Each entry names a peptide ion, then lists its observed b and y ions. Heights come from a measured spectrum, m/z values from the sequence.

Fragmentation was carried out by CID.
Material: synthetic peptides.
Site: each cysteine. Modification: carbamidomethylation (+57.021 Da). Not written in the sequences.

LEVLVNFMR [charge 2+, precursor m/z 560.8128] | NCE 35
175.119 8 y1
243.134 54 b2
306.159 8 y2
342.202 31 b3
439.749 15 y7(2+)
453.228 12 y3
455.286 27 b4
504.271 12 y8(2+)
554.355 12 b5
567.271 42 y4
666.339 58 y5
668.398 8 b6
779.423 54 y6
815.466 4 b7
878.492 100 y7
946.507 8 b8

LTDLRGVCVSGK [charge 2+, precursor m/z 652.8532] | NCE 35
204.134 3 y2
291.166 11 y3
330.166 2 b3
390.235 5 y4
443.250 2 b4
458.239 1 b8(2+)
488.274 100 y9(2+)
545.787 12 y10(2+)
550.265 10 y5
551.290 2 b10(2+)
579.800 2 b11(2+)
596.311 10 y11(2+)
599.351 8 b5
706.355 8 y7
755.441 10 b7
862.456 3 y8
915.472 6 b8
975.540 3 y9
1014.540 17 b9
1090.567 4 y10
1101.572 12 b10
1158.594 8 b11

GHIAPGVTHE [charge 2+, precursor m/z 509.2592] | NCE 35
148.060 4 y1
195.088 45 b2
267.145 1 b6(2+)
285.119 7 y2
308.172 56 b3
316.679 2 b7(2+)
320.158 1 y6(2+)
367.203 1 b8(2+)
379.209 42 b4
386.167 10 y3
412.219 2 y8(2+)
435.733 28 b9(2+)
476.262 19 b5
480.749 12 y9(2+)
485.235 16 y4
533.283 5 b6
542.257 9 y5
632.352 32 b7
639.310 100 y6
710.347 86 y7
733.399 10 b8
823.431 56 y8
870.458 9 b9

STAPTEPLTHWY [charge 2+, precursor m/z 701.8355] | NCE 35
368.160 2 y2
505.219 3 y3
572.277 100 y9(2+)
587.267 8 b6
606.267 3 y4
607.796 39 y10(2+)
611.299 4 b11(2+)
816.404 27 y6
898.452 1 b9
945.446 4 y7
1035.510 2 b10
1046.494 2 y8
1143.547 18 y9
1214.584 2 y10

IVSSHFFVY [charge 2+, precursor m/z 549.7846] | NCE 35
182.081 34 y1
213.160 8 b2
281.150 19 y2
409.713 4 b7(2+)
428.218 1 y3
459.248 27 b8(2+)
524.283 3 b5
575.286 2 y4
671.351 3 b6
818.420 40 b7
886.409 35 y7
917.488 100 b8
985.478 1 y8

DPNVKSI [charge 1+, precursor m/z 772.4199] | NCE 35
327.130 6 b3
347.229 8 y3
426.198 28 b4
446.297 3 y4
554.293 5 b5
560.340 5 y5
641.325 16 b6
657.393 100 y6

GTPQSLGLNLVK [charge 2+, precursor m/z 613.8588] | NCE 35
246.181 1 y2
359.265 1 y3
471.220 2 b5
473.308 4 y4
486.298 2 y9(2+)
534.824 100 y10(2+)
584.304 6 b6
585.348 11 y11(2+)
586.392 6 y5
643.414 11 y6
754.409 2 b8
756.498 3 y7
843.530 4 y8
981.536 2 b10
1068.641 2 y10
1080.605 4 b11

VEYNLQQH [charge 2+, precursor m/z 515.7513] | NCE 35
156.077 1 y1
229.118 41 b2
284.135 4 y2
392.182 9 b3
401.696 25 y6(2+)
412.194 22 y3
466.217 7 y7(2+)
506.225 22 b4
525.278 10 y4
619.309 12 b5
639.321 24 y5
747.367 3 b6
802.384 100 y6
875.426 1 b7
931.427 4 y7

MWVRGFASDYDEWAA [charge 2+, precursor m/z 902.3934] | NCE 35
347.171 2 y3
573.297 5 b4
591.241 1 y5
664.790 3 b11(2+)
729.311 12 b12(2+)
743.833 3 y13(2+)
754.304 4 y6
777.386 9 b6
822.351 64 b13(2+)
836.873 2 y14(2+)
848.424 29 b7
857.870 100 b14(2+)
869.331 4 y7
935.456 6 b8
956.363 3 y8
1027.400 4 y9
1050.483 7 b9
1213.546 9 b10
1231.490 3 y11
1328.573 5 b11
1387.591 2 y12
1457.615 14 b12
1486.660 2 y13